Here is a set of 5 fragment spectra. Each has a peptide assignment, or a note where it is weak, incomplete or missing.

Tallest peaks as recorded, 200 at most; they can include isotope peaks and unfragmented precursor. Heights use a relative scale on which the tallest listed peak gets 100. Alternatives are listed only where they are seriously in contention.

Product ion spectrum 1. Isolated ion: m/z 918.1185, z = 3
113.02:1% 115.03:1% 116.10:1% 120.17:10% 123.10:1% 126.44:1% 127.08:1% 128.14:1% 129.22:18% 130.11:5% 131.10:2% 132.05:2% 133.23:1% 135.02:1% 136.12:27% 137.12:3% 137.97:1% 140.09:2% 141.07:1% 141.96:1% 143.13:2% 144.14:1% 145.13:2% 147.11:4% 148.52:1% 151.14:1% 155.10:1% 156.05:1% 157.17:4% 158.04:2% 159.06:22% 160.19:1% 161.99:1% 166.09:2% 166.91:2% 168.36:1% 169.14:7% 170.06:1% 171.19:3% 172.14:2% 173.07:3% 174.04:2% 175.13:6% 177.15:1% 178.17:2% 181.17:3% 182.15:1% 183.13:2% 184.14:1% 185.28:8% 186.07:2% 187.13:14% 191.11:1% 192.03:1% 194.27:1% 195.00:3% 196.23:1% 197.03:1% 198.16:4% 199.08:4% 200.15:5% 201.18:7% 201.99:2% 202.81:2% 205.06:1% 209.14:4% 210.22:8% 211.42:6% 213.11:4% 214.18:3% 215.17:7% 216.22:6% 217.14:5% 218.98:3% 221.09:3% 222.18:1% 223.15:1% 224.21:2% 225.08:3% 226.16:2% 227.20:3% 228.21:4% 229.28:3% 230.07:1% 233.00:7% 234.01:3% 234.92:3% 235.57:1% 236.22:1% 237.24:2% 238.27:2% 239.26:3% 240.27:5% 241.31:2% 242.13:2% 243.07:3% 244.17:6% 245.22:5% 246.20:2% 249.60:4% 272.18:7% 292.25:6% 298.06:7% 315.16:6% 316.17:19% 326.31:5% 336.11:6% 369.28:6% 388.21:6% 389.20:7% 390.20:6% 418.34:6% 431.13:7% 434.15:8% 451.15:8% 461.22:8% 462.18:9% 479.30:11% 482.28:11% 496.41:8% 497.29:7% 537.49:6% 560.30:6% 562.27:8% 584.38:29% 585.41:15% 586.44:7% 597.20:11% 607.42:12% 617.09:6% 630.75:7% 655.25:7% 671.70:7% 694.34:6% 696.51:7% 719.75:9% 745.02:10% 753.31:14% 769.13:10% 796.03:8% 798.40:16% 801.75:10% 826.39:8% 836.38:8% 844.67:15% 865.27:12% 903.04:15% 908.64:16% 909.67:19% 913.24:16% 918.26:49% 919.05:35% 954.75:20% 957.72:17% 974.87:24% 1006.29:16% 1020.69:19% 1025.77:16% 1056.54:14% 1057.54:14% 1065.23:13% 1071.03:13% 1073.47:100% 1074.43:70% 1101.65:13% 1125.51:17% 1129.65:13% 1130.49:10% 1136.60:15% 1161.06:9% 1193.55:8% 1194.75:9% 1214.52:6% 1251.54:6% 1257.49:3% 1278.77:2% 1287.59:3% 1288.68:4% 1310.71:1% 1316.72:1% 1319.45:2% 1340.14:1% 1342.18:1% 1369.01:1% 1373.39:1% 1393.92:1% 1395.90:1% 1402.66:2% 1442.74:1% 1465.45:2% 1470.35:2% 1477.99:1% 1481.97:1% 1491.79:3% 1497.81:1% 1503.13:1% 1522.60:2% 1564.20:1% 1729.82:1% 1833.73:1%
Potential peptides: {"C[+125.0477]SYQPTMEGVHTVHVTFAGVPIPR at M+1": "high"}
Labelled peaks:
175.13 y1
272.18 y2
482.28 y4
957.72 y9
1056.54 y10
908.64 y17++
1073.47 y20++
316.17 b2
607.42 b4
1065.23 b8
157.17 y1-H2O
298.06 b2-H2O
461.22 b3-H2O
201.18 a1
451.15 a3
479.30 b3 or y9++
120.17 Imm-F
136.12 Imm-Y

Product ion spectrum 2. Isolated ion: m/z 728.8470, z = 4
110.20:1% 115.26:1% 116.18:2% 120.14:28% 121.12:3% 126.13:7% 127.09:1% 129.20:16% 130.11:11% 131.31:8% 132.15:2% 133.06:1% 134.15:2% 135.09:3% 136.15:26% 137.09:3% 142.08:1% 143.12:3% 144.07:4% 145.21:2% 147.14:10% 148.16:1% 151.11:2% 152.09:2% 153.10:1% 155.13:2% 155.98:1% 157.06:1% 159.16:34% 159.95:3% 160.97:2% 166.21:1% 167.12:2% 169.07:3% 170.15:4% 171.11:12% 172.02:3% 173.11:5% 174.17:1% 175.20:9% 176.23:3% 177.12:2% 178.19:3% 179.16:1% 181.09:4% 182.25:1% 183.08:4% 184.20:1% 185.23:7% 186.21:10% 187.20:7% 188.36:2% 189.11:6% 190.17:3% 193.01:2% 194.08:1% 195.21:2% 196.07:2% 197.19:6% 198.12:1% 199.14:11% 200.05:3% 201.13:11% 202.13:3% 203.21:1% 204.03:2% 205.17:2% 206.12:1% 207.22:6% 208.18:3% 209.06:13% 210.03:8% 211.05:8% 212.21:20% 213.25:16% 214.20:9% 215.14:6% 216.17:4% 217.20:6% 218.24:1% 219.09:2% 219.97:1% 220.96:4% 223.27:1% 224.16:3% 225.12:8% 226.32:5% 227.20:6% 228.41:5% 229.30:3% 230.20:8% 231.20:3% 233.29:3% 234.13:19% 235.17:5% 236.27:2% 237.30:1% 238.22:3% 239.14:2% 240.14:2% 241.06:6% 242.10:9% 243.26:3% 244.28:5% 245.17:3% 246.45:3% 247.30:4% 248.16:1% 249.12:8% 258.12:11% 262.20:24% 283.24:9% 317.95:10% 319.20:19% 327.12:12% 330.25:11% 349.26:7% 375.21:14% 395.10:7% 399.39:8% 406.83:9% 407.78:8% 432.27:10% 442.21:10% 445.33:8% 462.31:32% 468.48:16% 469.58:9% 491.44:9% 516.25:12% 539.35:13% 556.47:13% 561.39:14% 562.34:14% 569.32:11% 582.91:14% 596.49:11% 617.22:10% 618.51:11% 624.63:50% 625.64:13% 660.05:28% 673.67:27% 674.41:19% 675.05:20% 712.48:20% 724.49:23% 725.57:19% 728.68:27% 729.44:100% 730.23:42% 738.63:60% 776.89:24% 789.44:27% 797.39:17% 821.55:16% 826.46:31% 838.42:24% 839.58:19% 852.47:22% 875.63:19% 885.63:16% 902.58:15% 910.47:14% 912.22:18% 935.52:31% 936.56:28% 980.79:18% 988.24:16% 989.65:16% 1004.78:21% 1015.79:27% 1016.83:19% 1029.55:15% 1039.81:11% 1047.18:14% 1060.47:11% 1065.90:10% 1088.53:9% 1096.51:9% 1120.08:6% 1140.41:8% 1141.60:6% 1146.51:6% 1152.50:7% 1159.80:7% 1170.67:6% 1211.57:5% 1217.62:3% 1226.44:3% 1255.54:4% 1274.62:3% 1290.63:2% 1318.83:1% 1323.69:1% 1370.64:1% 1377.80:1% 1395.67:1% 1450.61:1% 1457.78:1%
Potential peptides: {"EHKTDLNPDNLQGGDDLDPNYVLSSR": "very high"}
Elemental formula: C122H190N36O47
Precursor error: +0.2 ppm
Residues whose order the peaks leave open: E1-H2, K3-D16, L17-D18, P19-Y21
Labelled peaks:
175.20 y1
262.20 y2
349.26 y3
462.31 y4
561.39 y5
134.15 b2++
875.63 b16++
660.05 b18+++
445.33 y4-NH3
249.12 b2-H2O
468.48 b8++ or y8++
838.42 b7 or y7
935.52 y8 or b8
989.65 y18++ or b18++
110.20 Imm-H
136.15 Imm-Y

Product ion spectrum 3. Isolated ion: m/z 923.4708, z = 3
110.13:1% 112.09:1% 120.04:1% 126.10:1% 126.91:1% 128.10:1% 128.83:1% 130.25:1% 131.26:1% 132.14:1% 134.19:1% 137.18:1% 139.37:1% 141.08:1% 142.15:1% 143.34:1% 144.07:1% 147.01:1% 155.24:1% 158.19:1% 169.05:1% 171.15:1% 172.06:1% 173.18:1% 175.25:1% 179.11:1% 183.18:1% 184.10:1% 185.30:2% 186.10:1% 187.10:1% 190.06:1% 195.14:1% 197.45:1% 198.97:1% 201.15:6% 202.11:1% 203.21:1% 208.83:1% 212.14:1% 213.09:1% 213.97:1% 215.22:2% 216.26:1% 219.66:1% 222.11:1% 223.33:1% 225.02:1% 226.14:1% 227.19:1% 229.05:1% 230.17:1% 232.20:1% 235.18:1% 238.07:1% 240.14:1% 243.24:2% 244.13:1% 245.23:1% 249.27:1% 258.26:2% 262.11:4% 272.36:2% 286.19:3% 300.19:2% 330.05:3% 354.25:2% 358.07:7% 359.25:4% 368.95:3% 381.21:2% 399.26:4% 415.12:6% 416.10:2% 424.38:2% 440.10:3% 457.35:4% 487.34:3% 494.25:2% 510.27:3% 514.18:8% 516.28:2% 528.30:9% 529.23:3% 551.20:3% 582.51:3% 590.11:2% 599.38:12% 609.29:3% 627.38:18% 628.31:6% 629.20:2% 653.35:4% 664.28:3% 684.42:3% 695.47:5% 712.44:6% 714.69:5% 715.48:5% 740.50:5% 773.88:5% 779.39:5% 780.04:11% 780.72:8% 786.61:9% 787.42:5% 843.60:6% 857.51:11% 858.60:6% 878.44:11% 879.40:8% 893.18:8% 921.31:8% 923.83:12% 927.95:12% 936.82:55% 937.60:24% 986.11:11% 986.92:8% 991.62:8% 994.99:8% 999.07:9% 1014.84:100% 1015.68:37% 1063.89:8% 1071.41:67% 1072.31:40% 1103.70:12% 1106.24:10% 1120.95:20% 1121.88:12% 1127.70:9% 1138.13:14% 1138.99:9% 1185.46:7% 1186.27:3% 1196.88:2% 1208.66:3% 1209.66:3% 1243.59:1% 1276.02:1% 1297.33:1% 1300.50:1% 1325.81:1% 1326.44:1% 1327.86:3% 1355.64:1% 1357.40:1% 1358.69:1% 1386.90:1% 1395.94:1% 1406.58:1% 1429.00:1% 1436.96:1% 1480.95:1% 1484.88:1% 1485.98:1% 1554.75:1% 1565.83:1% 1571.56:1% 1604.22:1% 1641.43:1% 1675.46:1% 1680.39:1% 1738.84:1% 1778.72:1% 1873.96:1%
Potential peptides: {"LGC[+125.0477]EVLGVSVDSQFTHLAWINTPR at M+1": "high"}
Labelled peaks:
272.36 y2
487.34 y4
786.61 y6
857.51 y7
1208.66 y10
843.60 y14++
893.18 y15++
936.82 y16++
986.11 y17++
1014.84 y18++
1071.41 y19++
714.69 y19+++
1120.95 y20++
1185.46 y21++
1327.86 y23++
399.26 b3
528.30 b4
627.38 b5
740.50 b6
780.72 b14++
991.62 b18++
582.51 y5-H2O
381.21 b3-H2O
510.27 b4-H2O
609.29 b5-H2O
779.39 b7-H2O
878.44 b8-H2O
712.44 a6
599.38 a5 or b11++
927.95 y16-H2O++ or y16-NH3++
529.23 b4 13C
628.31 b5 13C
787.42 y6 13C
858.60 y7 13C
879.40 b8-H2O 13C

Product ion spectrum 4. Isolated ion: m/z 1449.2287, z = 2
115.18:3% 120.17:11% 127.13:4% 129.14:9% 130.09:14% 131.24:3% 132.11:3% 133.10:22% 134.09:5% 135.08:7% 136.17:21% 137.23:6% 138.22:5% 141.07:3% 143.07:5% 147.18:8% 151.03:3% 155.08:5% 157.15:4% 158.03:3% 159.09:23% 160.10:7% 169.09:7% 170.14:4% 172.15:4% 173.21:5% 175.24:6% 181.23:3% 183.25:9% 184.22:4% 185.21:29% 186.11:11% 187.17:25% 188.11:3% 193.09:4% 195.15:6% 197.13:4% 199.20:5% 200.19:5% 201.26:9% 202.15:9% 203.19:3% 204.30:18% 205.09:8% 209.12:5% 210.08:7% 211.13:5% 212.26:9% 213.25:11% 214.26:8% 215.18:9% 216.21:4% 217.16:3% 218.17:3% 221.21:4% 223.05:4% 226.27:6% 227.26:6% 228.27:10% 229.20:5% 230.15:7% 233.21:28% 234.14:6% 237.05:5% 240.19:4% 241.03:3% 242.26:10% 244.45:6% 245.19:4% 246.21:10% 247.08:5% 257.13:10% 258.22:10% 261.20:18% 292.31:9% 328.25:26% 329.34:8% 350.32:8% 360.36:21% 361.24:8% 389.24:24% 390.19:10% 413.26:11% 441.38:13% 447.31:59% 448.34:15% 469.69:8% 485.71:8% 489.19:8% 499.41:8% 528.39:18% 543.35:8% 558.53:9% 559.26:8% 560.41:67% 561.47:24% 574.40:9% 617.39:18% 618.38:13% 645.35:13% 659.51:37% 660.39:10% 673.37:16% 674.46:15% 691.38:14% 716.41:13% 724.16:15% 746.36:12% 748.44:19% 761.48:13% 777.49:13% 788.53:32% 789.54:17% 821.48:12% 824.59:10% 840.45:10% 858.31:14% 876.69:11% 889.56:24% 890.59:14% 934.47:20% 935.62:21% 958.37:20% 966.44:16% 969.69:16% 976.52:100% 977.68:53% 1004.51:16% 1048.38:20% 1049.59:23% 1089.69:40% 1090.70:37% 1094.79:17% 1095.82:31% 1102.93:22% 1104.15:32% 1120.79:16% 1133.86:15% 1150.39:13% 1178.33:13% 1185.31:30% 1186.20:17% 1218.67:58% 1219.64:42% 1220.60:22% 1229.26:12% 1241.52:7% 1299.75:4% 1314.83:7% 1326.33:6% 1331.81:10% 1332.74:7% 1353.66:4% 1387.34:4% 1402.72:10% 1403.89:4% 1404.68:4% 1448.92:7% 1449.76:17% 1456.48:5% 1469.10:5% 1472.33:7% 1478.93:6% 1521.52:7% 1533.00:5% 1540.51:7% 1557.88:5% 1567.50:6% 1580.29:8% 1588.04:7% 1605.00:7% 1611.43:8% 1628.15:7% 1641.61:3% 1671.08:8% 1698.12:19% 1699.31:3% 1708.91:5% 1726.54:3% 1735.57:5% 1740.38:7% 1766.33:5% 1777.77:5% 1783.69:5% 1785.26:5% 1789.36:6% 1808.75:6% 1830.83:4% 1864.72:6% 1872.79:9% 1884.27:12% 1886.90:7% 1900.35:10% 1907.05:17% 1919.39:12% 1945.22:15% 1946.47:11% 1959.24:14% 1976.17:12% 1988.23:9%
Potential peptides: {"LVDISYGGEN[+0.9840]GFNQAIELSTEVLSNVK": "moderate", "LVDISYGGENGFN[+0.9840]QAIELSTEVLSNVK": "very low", "LVDISYGGENGFNQ[+0.9840]AIELSTEVLSNVK": "very low"}
Labelled peaks, assuming the first:
147.18 y1
246.21 y2
360.36 y3
447.31 y4
560.41 y5
659.51 y6
788.53 y7
889.56 y8
976.52 y9
1089.69 y10
1218.67 y11
1331.81 y12
1402.72 y13
1104.15 y21++
1229.26 y23++
213.25 b2
328.25 b3
441.38 b4
528.39 b5
691.38 b6
748.44 b7
934.47 b9
1049.59 b10
129.14 y1-H2O
228.27 y2-H2O
543.35 y5-NH3
1314.83 y12-NH3
195.15 b2-H2O
673.37 b6-H2O
185.21 a2
413.26 a4
777.49 a8
120.17 Imm-F
136.17 Imm-Y
448.34 y4 13C
561.47 y5 13C
660.39 y6 13C
789.54 y7 13C
890.59 y8 13C
977.68 y9 13C
1219.64 y11 13C
1332.74 y12 13C
1403.89 y13 13C

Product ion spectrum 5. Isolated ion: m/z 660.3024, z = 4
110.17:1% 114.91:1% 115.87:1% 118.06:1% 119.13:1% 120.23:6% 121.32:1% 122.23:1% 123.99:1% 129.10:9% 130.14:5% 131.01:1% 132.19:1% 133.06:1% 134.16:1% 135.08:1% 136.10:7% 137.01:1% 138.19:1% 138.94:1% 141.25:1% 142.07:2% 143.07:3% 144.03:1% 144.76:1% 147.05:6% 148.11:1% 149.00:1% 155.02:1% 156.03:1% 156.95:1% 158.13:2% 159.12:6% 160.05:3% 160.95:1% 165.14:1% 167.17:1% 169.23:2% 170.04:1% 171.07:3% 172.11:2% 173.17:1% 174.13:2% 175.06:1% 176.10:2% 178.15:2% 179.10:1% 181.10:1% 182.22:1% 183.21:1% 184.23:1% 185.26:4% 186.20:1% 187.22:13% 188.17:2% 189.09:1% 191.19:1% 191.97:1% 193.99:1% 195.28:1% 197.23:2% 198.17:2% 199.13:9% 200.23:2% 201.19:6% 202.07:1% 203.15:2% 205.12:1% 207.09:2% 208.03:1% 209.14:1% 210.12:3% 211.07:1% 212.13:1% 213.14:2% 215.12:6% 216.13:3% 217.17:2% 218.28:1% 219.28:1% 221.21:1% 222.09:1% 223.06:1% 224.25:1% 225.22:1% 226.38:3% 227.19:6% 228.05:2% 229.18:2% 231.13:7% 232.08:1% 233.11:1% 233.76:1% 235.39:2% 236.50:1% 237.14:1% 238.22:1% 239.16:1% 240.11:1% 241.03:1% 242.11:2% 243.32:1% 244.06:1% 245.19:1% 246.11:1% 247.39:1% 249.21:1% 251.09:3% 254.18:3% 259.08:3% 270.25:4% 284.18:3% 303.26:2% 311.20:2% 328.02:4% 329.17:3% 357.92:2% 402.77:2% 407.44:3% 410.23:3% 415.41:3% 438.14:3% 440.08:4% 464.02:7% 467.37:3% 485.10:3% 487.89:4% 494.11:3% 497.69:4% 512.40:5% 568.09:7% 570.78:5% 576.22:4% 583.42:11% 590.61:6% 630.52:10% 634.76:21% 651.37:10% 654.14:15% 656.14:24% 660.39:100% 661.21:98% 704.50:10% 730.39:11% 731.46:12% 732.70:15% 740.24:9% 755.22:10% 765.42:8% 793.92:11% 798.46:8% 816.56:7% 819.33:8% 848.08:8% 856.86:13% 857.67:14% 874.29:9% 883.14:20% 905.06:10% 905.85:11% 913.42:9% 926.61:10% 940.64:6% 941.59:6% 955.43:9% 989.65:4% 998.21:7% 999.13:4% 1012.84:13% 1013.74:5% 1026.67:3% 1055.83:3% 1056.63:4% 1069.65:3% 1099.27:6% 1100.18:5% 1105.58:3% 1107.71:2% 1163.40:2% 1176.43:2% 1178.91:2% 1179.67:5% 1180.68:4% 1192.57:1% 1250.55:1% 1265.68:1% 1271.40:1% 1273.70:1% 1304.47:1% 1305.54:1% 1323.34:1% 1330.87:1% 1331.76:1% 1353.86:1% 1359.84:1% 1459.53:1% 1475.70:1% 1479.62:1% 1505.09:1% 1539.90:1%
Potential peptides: {"PETNSDDAC[+125.0477]TYHPGVPVFHDALK": "high"}
Labelled peaks:
147.05 y1
583.42 y5
415.41 y7++
926.61 y8
464.02 y8++
1179.67 y11
590.61 y11++
740.24 y13++
494.11 y13+++
905.06 y15++
940.64 y16++
998.21 y17++
1055.83 y18++
1099.27 y19++
227.19 b2
856.86 b15++
905.85 b16++
793.92 b21+++
129.10 y1-H2O
209.14 b2-H2O
199.13 a2
730.39 y6 or b12++
731.46 a7 or y13-H2O++
656.14 parent-H2O++++
120.23 Imm-F
136.10 Imm-Y
1180.68 y11 13C

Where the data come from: Sample: Homo sapiens. Protease for the digest: trypsin. Fragment m/z values are accurate only to about 0.5.